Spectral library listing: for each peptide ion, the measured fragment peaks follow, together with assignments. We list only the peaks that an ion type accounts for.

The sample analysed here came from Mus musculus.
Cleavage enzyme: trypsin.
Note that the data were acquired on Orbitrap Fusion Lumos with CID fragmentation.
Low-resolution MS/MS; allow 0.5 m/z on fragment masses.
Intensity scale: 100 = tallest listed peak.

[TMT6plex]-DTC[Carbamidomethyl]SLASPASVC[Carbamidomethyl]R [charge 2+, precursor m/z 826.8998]
345.25 34 b1
689.37 47 y6
693.33 32 b4
776.45 63 y7
777.43 31 y7 isotope
778.42 36 a5
806.40 48 b5
818.00 90 parent-H2O++
847.42 47 y8
877.43 100 b6
960.51 24 y9
964.43 74 b7
1047.51 30 y10
1207.59 30 y11
1308.62 58 y12
Confidence: high